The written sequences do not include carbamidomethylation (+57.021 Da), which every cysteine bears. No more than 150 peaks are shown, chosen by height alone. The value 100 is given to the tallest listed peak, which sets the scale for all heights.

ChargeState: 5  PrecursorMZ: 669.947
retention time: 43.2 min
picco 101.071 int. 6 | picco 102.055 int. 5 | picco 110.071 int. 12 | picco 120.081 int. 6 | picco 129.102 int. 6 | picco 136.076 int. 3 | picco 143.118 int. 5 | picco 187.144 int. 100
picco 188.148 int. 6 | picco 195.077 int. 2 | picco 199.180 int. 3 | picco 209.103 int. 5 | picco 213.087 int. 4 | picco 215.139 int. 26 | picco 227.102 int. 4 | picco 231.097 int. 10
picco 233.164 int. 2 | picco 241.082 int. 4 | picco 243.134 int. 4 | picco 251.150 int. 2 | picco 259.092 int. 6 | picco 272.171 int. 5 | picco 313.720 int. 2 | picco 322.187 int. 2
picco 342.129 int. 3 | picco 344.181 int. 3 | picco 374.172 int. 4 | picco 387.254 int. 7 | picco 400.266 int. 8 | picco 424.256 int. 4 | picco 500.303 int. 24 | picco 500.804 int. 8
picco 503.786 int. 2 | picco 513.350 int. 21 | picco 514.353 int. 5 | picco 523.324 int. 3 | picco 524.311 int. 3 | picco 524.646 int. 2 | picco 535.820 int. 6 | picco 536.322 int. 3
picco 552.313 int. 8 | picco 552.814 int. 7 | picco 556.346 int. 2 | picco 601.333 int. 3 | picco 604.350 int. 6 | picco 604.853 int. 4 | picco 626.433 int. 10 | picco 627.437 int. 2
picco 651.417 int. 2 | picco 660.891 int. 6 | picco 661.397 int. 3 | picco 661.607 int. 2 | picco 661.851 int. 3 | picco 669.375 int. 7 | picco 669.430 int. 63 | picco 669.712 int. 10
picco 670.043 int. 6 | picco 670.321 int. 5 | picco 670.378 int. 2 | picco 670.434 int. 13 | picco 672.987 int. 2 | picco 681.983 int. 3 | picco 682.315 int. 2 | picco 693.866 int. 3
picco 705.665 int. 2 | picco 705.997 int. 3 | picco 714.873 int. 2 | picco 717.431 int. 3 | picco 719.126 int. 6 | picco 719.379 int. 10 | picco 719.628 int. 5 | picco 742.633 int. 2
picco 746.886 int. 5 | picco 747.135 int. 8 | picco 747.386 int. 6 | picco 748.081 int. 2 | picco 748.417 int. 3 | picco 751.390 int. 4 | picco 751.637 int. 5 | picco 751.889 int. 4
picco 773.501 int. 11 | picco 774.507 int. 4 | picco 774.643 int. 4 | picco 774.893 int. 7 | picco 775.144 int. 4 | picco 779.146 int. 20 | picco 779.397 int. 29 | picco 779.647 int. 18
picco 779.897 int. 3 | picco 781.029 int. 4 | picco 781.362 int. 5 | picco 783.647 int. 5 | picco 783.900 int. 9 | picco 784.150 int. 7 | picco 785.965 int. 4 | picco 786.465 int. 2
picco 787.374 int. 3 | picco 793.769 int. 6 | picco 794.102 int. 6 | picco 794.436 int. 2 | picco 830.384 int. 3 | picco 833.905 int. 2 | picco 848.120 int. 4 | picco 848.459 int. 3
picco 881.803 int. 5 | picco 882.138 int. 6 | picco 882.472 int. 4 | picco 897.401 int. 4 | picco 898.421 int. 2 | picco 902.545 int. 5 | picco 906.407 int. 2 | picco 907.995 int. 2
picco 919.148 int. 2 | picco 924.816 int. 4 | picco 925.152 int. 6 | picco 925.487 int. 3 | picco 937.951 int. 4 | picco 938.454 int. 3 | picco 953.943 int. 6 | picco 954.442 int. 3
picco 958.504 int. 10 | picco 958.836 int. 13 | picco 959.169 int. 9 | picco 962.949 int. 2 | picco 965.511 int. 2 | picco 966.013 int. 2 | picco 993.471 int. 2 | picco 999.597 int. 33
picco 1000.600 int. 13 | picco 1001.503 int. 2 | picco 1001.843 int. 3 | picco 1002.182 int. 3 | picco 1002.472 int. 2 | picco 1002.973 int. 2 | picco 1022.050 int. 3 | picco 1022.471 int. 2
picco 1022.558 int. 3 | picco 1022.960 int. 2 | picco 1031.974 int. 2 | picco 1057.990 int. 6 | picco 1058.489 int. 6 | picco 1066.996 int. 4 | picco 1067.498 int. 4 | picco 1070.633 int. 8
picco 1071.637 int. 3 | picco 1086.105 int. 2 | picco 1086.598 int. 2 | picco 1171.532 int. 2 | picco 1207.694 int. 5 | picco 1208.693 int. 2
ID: TLEETETYHAKLN[Deamidated]EDHLLHAPEFIIKPR (very high)
Chemical formula: C151H233N39O47
Calculated monoisotopic mass: 3344.7041 Da
Share of listed intensity explained: 55%
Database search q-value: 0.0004
From protein: Myomesin-1 (MYOM1, P52179)
Location: 257-284
Neutral mass: 3344.699 Da
Peak assignments: 187.14 a2, 999.60 y8, 215.14 b2, 500.30 y8++, 513.35 y4, 958.84 y24+++ M+1, 1000.60 y8 M+1, 110.07 imm. H, 773.50 y6, 231.10 int. ET, 958.50 y24+++, 626.43 y5, 959.17 y24+++ M+2, 1070.63 y9, 500.80 y8++ M+1, 400.27 y3, 387.25 y6++, 604.35 y10++, 188.15 a2 M+1, 794.10 y20+++ M+1, 793.77 y20+++, 882.14 y22+++ M+1, 925.15 y23+++ M+1, 660.89 y11++, 535.82 y9++, 120.08 imm. F, 259.09 int. EE, 902.55 y7, 272.17 y2, 209.10 int. HA, 881.80 y22+++, 514.35 y4 M+1, 1207.69 y10, 102.06 imm. E, 227.10 int. PE, 774.51 y6 M+1, 882.47 y22+++ M+2, 924.82 y23+++, 374.17 int. PEF, 241.08 int. EE-H2O, 243.13 int. LE, 604.85 y10++ M+1, 213.09 int. ET-H2O, 785.97 y13++, 848.12 y21+++, 748.42 y19+++ M+1, 524.31 y13+++, 717.43 y12++, 848.46 y21+++ M+1, 925.49 y23+++ M+2, 1071.64 y9 M+1, 536.32 y9++ M+1, 344.18 b3, 1022.05 y17++, 136.08 imm. Y, 1022.56 y17++ M+1, 661.40 y11++ M+1, 251.15 int. HL, 786.47 y13++ M+1, 794.44 y20+++ M+2, 965.51 y16++, 908.00 y15++, 313.72 y5++, 1086.11 y18++, 966.01 y16++ M+1, 627.44 y5 M+1, 748.08 y19+++, 1208.69 y10 M+1, 524.65 y13+++ M+1, 322.19 int. LHA, 1086.60 y18++ M+1

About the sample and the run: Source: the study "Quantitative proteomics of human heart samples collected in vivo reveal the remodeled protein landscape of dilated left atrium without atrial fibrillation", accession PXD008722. This sample is of Homo sapiens origin. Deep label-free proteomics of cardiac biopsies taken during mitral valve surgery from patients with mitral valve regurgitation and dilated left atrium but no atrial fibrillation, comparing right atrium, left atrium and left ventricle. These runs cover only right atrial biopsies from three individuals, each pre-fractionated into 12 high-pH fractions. Sample conditions: material: right atrium biopsy; clinical group: mitral valve regurgitation; fraction: 6. The digesting enzyme was trypsin. MS2 spectra: HCD, acquired on Q Exactive.